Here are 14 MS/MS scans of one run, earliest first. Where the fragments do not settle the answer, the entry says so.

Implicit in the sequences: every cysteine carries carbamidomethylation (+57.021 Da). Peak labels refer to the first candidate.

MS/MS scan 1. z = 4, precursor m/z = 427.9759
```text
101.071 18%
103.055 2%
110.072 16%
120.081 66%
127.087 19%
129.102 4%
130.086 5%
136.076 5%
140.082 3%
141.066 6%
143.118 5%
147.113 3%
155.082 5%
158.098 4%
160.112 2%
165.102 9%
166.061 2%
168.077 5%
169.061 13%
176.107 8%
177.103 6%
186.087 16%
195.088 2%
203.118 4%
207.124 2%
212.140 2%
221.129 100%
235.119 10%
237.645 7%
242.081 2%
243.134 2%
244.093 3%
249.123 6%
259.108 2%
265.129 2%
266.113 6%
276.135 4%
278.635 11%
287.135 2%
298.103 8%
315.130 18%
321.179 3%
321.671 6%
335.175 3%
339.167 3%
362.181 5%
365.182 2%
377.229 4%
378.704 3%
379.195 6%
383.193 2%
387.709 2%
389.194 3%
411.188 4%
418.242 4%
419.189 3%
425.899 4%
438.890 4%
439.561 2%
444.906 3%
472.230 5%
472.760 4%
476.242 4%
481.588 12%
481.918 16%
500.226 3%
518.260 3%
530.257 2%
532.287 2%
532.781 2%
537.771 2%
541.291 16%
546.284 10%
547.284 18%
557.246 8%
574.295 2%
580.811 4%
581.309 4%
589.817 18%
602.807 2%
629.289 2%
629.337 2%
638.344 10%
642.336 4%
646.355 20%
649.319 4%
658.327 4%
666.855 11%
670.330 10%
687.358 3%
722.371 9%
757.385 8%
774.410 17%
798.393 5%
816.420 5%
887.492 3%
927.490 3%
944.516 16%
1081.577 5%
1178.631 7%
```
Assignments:
- 147.113: y1 +K
- 418.242: y3 +RD
- 547.284: y4 +E
- 646.355: y5 +V
- 774.410: y6 +Q
- 387.709: y6++
- 887.492: y7 +I
- 944.516: y8 +G
- 472.760: y8++
- 1081.577: y9 +H
- 541.291: y9++
- 1178.631: y10 +P
- 589.817: y10++
- 638.344: y11++ +P
- 425.899: y11+++
- 666.855: y12++ +G
- 444.906: y12+++
- 249.123: b2 +TF
- 129.102: y1-H2O
- 130.086: y1-NH3
- 530.257: y4-NH3
- 757.385: y6-NH3
- 378.704: y6-H2O++
- 379.195: y6-NH3++
- 927.490: y8-NH3
- 532.287: y9-H2O++
- 532.781: y9-NH3++
- 580.811: y10-H2O++
- 581.309: y10-NH3++
- 722.371: y13-NH3++
- 221.129: a2
- 127.087: int GP-CO
- 155.082: int GP
- 186.087: int QG
- 195.088: int HG
- 207.124: int PH-CO
- 235.119: int PH
- 276.135: int FQ
- 389.194: int GPPH
- 101.071: imm(Q)
- 110.072: imm(H)
- 120.081: imm(F)
Plausible peptides: {"TFQGPPHGIQVERDK": "99%"}
Share of listed intensity explained: 63%
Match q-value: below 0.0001

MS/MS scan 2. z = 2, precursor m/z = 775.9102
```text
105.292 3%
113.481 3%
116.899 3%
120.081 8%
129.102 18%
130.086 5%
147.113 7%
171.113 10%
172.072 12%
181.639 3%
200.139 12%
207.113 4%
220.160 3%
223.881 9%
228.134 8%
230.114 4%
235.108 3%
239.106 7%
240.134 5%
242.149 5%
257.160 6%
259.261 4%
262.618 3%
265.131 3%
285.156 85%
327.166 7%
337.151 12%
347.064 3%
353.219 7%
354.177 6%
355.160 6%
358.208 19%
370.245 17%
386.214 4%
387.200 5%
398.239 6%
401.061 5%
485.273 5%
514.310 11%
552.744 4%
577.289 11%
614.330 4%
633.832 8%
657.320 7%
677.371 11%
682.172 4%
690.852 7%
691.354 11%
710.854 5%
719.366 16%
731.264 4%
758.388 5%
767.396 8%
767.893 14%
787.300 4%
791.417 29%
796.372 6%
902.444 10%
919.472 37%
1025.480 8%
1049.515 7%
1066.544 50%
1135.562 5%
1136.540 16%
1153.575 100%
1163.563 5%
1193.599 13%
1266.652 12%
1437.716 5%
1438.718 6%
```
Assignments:
- 147.113: y1 +K
- 358.208: y3 +PN
- 514.310: y4 +R
- 677.371: y5 +Y
- 791.417: y6 +N
- 919.472: y7 +Q
- 1066.544: y8 +F
- 1153.575: y9 +S
- 577.289: y9++
- 1266.652: y10 +L
- 633.832: y10++
- 690.852: y11++ +N
- 1437.716: y12 +G
- 719.366: y12++
- 171.113: b2 +IG
- 285.156: b3 +N
- 398.239: b4 +L
- 485.273: b5 +S
- 1193.599: b10
- 129.102: y1-H2O
- 130.086: y1-NH3
- 902.444: y7-NH3
- 1049.515: y8-NH3
- 1135.562: y9-H2O
- 1136.540: y9-NH3
- 710.854: y12-NH3++
- 614.330: b6-H2O
- 257.160: a3
- 370.245: a4
- 767.396: precursor-NH3++
- 172.072: int GN
- 200.139: int NL-CO
- 207.113: int SF-CO
- 228.134: int NL
- 235.108: int SF
- 120.081: imm(F)
- 691.354: y11++ isotope
- 767.893: precursor-NH3++ isotope
- 1438.718: y12 isotope
Plausible peptides: {"IGNLSFQNYRPNK": "99%"}
Share of listed intensity explained: 80%
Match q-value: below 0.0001

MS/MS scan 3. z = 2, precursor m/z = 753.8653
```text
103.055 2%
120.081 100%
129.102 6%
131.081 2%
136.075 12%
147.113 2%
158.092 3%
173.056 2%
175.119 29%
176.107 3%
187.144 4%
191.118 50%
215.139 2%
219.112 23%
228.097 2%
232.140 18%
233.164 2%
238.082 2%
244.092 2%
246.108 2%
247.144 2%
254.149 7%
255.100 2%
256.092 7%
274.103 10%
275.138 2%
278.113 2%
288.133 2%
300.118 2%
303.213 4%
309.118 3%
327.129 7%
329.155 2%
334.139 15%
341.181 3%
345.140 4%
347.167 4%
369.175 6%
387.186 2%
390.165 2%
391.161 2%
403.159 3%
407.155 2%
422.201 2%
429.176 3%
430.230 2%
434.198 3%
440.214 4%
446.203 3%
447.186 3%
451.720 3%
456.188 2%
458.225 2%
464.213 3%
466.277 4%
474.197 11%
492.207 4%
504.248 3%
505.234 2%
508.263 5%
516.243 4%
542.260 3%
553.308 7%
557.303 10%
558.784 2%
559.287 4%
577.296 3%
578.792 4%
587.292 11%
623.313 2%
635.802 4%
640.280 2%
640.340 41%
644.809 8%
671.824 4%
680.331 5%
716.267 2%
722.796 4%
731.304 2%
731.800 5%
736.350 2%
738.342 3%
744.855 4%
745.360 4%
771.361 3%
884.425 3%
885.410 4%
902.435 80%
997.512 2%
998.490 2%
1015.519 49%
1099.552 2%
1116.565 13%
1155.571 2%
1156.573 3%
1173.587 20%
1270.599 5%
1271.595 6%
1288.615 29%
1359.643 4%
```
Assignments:
- 175.119: y1 +R
- 303.213: y2 +K
- 466.277: y3 +Y
- 553.308: y4 +S
- 640.340: y5 +S
- 902.435: y7 +FD
- 451.720: y7++
- 1015.519: y8 +L
- 508.263: y8++
- 1116.565: y9 +T
- 558.784: y9++
- 1173.587: y10 +G
- 587.292: y10++
- 1288.615: y11 +D
- 644.809: y11++
- 1359.643: y12 +A
- 680.331: y12++
- 219.112: b2 +FA
- 334.139: b3 +D
- 391.161: b4 +G
- 492.207: b5 +T
- 158.092: y1-NH3
- 623.313: y5-NH3
- 738.342: y6-NH3
- 884.425: y7-H2O
- 885.410: y7-NH3
- 997.512: y8-H2O
- 998.490: y8-NH3
- 1155.571: y10-H2O
- 1270.599: y11-H2O
- 1271.595: y11-NH3
- 635.802: y11-H2O++
- 474.197: b5-H2O
- 191.118: a2
- 464.213: a5
- 744.855: precursor-H2O++
- 173.056: int DG
- 187.144: int TL-CO
- 215.139: int TL
- 244.092: int ADG
- 256.092: int DGT-H2O
- 274.103: int DGT
- 345.140: int ADGT
- 387.186: int DGTL
- 120.081: imm(F)
- 136.075: imm(Y)
- 745.360: precursor-H2O++ isotope
Plausible peptides: {"FADGTLFDSSYKR": "99%"}
Share of listed intensity explained: 77%
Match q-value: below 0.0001

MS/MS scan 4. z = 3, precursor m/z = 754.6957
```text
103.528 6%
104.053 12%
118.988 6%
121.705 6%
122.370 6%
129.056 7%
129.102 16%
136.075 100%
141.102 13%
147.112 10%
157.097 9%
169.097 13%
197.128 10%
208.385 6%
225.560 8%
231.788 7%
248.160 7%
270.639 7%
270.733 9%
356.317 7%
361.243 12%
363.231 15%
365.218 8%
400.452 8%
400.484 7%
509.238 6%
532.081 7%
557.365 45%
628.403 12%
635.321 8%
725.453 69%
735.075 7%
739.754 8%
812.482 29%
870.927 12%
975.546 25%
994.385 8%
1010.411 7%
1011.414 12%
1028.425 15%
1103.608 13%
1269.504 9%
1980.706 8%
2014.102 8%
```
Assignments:
- 147.112: y1 +K
- 248.160: y2 +T
- 361.243: y3 +L
- 557.365: y5 +PV
- 628.403: y6 +A
- 725.453: y7 +P
- 363.231: y7++
- 812.482: y8 +S
- 975.546: y9 +Y
- 1103.608: y11 +GA
- 157.097: b2 +VG
- 1028.425: b12
- 1010.411: b12-H2O
- 1269.504: b15-H2O
- 129.102: a2
- 141.102: int PA-CO
- 169.097: int PA
- 197.128: int PV
- 365.218: int PAPV
- 104.053: imm(M)
- 136.075: imm(Y)
Plausible peptides: {"VGDGDTGPNTGGMGAYSPAPVLTK": "90%"}
Share of listed intensity explained: 72%
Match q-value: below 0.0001

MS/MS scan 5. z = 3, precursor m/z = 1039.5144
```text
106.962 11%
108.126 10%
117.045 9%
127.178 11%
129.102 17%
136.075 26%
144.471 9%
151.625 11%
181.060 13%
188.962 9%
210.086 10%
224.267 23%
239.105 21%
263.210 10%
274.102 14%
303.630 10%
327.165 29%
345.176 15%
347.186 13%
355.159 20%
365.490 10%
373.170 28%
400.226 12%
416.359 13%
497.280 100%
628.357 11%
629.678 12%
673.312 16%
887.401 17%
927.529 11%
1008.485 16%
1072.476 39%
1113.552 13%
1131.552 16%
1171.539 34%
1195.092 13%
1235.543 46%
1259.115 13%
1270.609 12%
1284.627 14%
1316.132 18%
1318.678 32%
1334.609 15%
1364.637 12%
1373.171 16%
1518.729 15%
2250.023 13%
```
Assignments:
- 400.226: y4
- 497.280: y5 +P
- 887.401: y8 +M(ox)NE
- 1072.476: y10 +GQ
- 1235.543: y11 +Y
- 1334.609: y12 +V
- 1518.729: y14 +AL
- 1259.115: y23++
- 1316.132: y24++ +N
- 274.102: b3 +ESG
- 373.170: b4 +V
- 1171.539: y11-CH4SO
- 1270.609: y12-CH4SO
- 1008.485: y19-NH3++
- 355.159: b4-H2O
- 345.176: a4
- 136.075: imm(Y)
Plausible peptides: {"ESGVINEQNLAESKVALVYGQM(ox)NEPPGAR": "45%", "ESGVINEQNIAESKVALVYGQM(ox)NEPPGAR": "45%"}
The sequence fits with Ile and with Leu.

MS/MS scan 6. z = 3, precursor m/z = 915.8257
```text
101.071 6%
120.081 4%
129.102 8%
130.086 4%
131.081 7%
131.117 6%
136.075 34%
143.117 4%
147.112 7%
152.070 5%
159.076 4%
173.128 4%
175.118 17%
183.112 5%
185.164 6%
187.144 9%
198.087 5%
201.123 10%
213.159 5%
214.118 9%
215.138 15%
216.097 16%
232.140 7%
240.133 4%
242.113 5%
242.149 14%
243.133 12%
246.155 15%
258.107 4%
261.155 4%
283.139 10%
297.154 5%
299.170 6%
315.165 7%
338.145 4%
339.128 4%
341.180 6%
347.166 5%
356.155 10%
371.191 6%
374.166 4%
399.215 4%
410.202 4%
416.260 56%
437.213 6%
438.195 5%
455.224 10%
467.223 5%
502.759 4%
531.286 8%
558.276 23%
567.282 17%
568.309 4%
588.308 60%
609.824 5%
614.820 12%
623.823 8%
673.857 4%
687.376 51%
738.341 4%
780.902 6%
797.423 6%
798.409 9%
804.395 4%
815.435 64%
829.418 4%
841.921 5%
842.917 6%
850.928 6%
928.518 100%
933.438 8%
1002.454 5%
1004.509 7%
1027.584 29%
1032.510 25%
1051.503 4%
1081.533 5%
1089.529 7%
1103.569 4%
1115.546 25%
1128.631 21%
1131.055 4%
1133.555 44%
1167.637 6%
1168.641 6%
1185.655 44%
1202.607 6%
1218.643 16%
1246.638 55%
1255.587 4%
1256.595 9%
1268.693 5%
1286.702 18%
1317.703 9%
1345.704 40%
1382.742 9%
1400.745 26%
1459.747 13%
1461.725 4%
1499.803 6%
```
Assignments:
- 175.118: y1 +R
- 246.155: y2 +A
- 416.260: y4 +GI
- 531.286: y5 +D
- 588.308: y6 +G
- 687.376: y7 +V
- 815.435: y8 +Q
- 928.518: y9 +L
- 1027.584: y10 +V
- 1128.631: y11 +T
- 1185.655: y12 +G
- 1286.702: y13 +T
- 1400.745: y14 +N
- 1499.803: y15 +V
- 243.133: b2 +IE
- 371.191: b3 +Q
- 804.395: b6 +YNR
- 933.438: b7 +E
- 467.223: b7++
- 1032.510: b8 +V
- 1133.555: b9 +T
- 567.282: b9++
- 1246.638: b10 +I
- 623.823: b10++
- 1345.704: b11 +V
- 1459.747: b12 +N
- 780.902: b13++ +T
- 797.423: y8-H2O
- 798.409: y8-NH3
- 399.215: y8-H2O++
- 1167.637: y12-H2O
- 1268.693: y13-H2O
- 1382.742: y14-H2O
- 1115.546: b9-H2O
- 558.276: b9-H2O++
- 614.820: b10-H2O++
- 850.928: b15-H2O++
- 215.138: a2
- 1004.509: a8
- 1218.643: a10
- 1317.703: a11
- 131.081: int TG-CO
- 159.076: int TG
- 173.128: int VT-CO
- 183.112: int VT-H2O
- 185.164: int IV-CO
- 198.087: int NT-H2O
- 201.123: int VT
- 213.159: int IV
- 214.118: int VN
- 216.097: int NT
- 242.149: int LQ
- 258.107: int EQ
- 297.154: int VNT-H2O
- 315.165: int VNT
- 374.166: int NTGT
- 101.071: imm(Q)
- 136.075: imm(Y)
- 1168.641: y12-H2O isotope
Plausible peptides: {"IEQYNREVTIVNTGTVLQVGDGIAR": "99%"}
Share of listed intensity explained: 83%
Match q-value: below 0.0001

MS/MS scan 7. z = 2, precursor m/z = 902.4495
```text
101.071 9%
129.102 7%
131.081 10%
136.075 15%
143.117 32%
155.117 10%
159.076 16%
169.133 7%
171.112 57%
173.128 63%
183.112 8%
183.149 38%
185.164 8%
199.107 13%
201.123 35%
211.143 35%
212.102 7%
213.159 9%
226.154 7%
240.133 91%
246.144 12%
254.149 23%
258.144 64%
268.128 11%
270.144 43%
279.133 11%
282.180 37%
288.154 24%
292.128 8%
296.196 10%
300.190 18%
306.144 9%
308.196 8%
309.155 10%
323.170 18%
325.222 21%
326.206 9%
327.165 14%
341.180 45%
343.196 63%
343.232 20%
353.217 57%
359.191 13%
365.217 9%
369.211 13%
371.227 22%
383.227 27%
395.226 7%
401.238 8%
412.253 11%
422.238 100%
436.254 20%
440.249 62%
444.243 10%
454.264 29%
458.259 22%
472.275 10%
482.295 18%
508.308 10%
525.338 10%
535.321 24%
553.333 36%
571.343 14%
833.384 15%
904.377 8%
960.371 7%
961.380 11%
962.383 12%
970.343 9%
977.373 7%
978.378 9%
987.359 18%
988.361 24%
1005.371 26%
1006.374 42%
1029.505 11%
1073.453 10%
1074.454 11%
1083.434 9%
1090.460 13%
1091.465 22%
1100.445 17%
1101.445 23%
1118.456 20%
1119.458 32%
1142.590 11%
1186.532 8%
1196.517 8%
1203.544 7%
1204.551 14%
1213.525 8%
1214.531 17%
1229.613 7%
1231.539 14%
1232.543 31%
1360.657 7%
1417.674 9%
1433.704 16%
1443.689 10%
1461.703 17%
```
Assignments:
- 246.144: y2 +LN
- 343.196: y3 +P
- 444.243: y4 +T
- 171.112: b2 +GI
- 833.384: b7
- 1029.505: b9 +PV
- 1142.590: b10 +L
- 1229.613: b11 +S
- 1360.657: b12 +M
- 1461.703: b13 +T
- 268.128: b3-H2O
- 1443.689: b13-H2O
- 143.117: a2
- 258.144: a3
- 1433.704: a13
Plausible peptides: {"GIDRDFEPVLSMTPLN": "99%"}
Share of listed intensity explained: 17%
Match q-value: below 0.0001

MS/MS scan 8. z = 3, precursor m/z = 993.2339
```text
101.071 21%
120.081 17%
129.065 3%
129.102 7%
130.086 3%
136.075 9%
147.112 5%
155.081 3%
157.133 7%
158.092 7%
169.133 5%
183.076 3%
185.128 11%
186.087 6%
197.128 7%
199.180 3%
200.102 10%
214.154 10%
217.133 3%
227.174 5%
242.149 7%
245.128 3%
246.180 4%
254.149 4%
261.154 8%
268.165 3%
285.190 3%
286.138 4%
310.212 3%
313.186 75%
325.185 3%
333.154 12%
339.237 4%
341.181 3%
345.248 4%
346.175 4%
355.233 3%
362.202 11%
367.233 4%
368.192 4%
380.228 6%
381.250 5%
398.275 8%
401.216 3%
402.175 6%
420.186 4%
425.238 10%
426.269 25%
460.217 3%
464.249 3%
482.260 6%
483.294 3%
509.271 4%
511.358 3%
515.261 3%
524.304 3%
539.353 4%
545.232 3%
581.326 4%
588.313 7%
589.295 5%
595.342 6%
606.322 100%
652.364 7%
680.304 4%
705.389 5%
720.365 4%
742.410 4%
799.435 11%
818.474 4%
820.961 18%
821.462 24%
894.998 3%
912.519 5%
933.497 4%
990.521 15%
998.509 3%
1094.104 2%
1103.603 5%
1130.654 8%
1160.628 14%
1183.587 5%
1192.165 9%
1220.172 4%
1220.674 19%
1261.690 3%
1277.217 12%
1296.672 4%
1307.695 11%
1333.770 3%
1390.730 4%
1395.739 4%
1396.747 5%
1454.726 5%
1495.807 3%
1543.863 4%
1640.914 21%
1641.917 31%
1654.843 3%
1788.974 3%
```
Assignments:
- 147.112: y1 +K
- 246.180: y2 +V
- 345.248: y3 +V
- 1130.654: y10
- 1261.690: y11 +M
- 1543.863: y14 +PGK
- 1640.914: y15 +P
- 820.961: y15++
- 1220.172: y23++
- 185.128: b2 +IA
- 313.186: b3 +Q
- 426.269: b4 +I
- 539.353: b5 +I
- 129.102: y1-H2O
- 130.086: y1-NH3
- 157.133: a2
- 285.190: a3
- 398.275: a4
- 511.358: a5
- 254.149: int GPV
- 268.165: int IGP
- 286.138: int DVA
- 310.212: int PVL
- 325.185: int PNI
- 355.233: int QII
- 367.233: int IGPV
- 380.228: int PPGK
- 381.250: int IIGP
- 425.238: int PVLD
- 524.304: int PVLDV
- 595.342: int PVLDVA
- 101.071: imm(Q)
- 120.081: imm(F)
- 136.075: imm(Y)
- 821.462: y15++ isotope
- 1641.917: y15 isotope
Plausible peptides: {"IAQIIGPVLDVAFPPGKMPNIYNALVVK": "90%"}
Share of listed intensity explained: 45%
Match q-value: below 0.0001

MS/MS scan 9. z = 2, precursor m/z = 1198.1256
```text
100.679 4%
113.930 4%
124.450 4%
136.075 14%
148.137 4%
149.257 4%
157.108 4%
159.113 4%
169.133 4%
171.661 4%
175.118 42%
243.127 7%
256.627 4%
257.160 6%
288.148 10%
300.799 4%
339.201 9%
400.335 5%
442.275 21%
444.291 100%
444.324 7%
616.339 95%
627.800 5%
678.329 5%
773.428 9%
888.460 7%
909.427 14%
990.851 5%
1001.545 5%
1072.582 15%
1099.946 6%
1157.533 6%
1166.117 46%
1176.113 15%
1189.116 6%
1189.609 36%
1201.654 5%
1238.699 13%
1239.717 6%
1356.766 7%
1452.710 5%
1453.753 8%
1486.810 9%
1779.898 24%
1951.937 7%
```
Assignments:
- 175.118: y1 +R
- 444.291: y4 +GIV
- 616.339: y6 +GD
- 1238.699: y12
- 1486.810: y14 +TF
- 288.148: b2 +RM
- 909.427: b7
- 1157.533: b9 +TF
- 627.800: b10++ +P
- 1452.710: b12 +VV
- 1779.898: b15 +LVD
- 1951.937: b17 +GD
- 157.108: y1-H2O
- 257.160: y2-NH3
- 1189.116: precursor-H2O++
- 1189.609: precursor-NH3++
Plausible peptides: {"RMPTFFETFPVVLVDGDGIVR": "90%"}
Share of listed intensity explained: 61%
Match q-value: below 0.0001

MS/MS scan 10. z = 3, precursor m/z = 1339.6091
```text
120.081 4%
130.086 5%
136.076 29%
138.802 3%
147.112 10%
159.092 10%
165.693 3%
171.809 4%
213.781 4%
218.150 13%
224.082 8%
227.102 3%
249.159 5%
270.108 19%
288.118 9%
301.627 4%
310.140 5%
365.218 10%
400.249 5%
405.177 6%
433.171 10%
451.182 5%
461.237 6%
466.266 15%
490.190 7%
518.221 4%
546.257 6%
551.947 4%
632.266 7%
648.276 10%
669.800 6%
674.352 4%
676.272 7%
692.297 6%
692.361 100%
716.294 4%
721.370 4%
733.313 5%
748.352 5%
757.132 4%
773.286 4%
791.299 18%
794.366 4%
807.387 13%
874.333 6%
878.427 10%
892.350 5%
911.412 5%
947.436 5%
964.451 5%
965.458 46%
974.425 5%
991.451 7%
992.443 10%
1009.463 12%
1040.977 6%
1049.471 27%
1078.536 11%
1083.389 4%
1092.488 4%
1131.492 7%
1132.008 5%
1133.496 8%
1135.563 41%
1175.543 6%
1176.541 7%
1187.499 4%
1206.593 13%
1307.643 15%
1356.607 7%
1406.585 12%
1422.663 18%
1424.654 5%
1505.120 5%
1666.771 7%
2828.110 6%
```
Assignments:
- 147.112: y1 +K
- 218.150: y2 +A
- 365.218: y3 +F
- 466.266: y4 +T
- 692.361: y6 +PE
- 807.387: y7 +D
- 878.427: y8 +A
- 965.458: y9 +S
- 1078.536: y10 +L
- 1135.563: y11 +G
- 1206.593: y12 +A
- 1307.643: y13 +T
- 1422.663: y14 +D
- 1049.471: y20++
- 794.366: b7
- 1009.463: b9 +NT
- 1356.607: b12 +PSY
- 130.086: y1-NH3
- 674.352: y6-H2O
- 947.436: y9-H2O
- 991.451: b9-H2O
- 992.443: b9-NH3
- 1175.543: b11-H2O
- 249.159: a2
- 227.102: int PE
- 270.108: int PGD
- 288.118: int TGE
- 433.171: int YPGD
- 451.182: int TGEY
- 461.237: int PSYL
- 490.190: int PGDYG
- 546.257: int PETFA
- 676.272: int PGDYGW
- 120.081: imm(F)
- 136.076: imm(Y)
- 159.092: imm(W)
- 1176.541: b11-H2O isotope
Plausible peptides: {"YLGPFSENTPSYLTGEYPGDYGWDTAGLSADPETFAK": "90%"}
Share of listed intensity explained: 70%
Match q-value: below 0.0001

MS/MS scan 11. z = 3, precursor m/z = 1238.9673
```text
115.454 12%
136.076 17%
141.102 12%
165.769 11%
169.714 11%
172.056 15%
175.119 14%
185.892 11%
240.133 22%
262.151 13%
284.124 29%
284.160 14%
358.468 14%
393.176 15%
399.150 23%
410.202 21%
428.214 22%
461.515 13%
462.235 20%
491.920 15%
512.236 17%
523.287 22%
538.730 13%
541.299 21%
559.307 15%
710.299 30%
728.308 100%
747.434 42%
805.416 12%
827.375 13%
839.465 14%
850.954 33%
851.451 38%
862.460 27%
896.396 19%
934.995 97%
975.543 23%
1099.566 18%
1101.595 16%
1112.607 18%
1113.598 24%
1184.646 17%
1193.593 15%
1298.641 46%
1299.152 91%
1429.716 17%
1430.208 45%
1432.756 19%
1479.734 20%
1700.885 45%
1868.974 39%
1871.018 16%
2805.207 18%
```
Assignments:
- 175.119: y1 +R
- 262.151: y2 +S
- 747.434: y7
- 862.460: y8 +D
- 975.543: y9 +L
- 1112.607: y10 +H
- 1700.885: y16
- 850.954: y16++
- 1868.974: y18 +PA
- 934.995: y18++
- 1099.566: y21++ +LTD
- 1298.641: y25++
- 1429.716: y27++ +YV
- 559.307: b6
- 240.133: b3-H2O
- 428.214: b5-H2O
- 541.299: b6-H2O
- 839.465: b9-H2O
- 1101.595: b11-H2O
- 284.124: int PAD
- 399.150: int PADD
- 462.235: int QAVY
- 512.236: int PADDL
- 136.076: imm(Y)
- 851.451: y16++ isotope
- 1299.152: y25++ isotope
- 1430.208: y27++ isotope
Plausible peptides: {"GSITSIQAVYVPADDLTDPAPATTFAHLDATTVLSR": "90%"}
Share of listed intensity explained: 62%
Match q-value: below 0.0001

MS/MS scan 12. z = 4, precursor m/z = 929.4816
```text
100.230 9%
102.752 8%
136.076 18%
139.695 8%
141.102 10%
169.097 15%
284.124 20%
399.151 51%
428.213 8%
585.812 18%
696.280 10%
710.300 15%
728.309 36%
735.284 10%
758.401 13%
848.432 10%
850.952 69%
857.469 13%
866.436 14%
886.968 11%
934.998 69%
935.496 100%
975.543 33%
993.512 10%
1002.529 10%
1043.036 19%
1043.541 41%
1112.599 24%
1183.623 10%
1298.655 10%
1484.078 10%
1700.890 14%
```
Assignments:
- 975.543: y9
- 1112.599: y10 +H
- 1183.623: y11 +A
- 1700.890: y16
- 850.952: y16++
- 934.998: y18++ +PA
- 1043.036: y20++ +TD
- 1298.655: y25++
- 758.401: b8
- 857.469: b9 +V
- 428.213: b5-H2O
- 1002.529: b10-H2O
- 141.102: int PA-CO
- 169.097: int PA
- 284.124: int PAD
- 399.151: int PADD
- 136.076: imm(Y)
- 935.496: y18++ isotope
- 1043.541: y20++ isotope
Plausible peptides: {"GSITSIQAVYVPADDLTDPAPATTFAHLDATTVLSR": "85%"}
Share of listed intensity explained: 76%
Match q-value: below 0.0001

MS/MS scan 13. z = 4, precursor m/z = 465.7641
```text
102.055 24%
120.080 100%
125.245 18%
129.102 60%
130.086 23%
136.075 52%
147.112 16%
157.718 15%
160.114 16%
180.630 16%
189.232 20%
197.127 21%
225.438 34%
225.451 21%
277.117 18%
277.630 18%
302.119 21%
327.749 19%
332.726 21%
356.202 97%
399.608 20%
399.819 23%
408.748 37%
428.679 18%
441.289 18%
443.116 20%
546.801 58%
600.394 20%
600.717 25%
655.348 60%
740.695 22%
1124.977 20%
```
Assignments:
- 147.112: y1 +K
- 408.748: y7++
- 546.801: y9++ +FE
- 356.202: b3 +RAQ
- 655.348: b6 +LGE
- 129.102: y1-H2O
- 130.086: y1-NH3
- 277.117: int FE
- 102.055: imm(E)
- 120.080: imm(F)
Plausible peptides: {"RAQLGEIFELDRATLK": "90%"}
Share of listed intensity explained: 51%
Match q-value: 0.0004

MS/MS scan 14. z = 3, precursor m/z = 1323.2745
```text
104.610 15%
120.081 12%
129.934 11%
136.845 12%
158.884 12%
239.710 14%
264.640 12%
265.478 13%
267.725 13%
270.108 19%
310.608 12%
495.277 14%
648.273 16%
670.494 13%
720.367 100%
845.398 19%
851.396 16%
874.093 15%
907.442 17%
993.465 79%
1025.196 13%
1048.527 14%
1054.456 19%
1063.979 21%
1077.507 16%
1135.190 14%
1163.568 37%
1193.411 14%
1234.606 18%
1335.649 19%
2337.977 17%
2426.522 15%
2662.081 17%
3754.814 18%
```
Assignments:
- 720.367: y6
- 993.465: y9 +SAD
- 1163.568: y11 +GL
- 1234.606: y12 +A
- 1335.649: y13 +T
- 851.396: b8
- 270.108: int PGD
- 120.081: imm(F)
Plausible peptides: {"YLGPFSGEPPSYLTGEFPGDYGWDTAGLSADPETFAR": "60%"}

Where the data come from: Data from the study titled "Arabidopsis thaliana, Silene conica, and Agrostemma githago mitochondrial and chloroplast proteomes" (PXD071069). Sample conditions: organism: Arabidopsis thaliana; strain: Col-0; material: purified chloroplasts from rosette leaves; time: about 9 weeks after sowing; medium: potting mix, short day (10 h light); extract: PreOmics iST lysis, S-trap tryptic digest. The protease here was trypsin. Fragmentation: HCD; instrument: Q Exactive HF.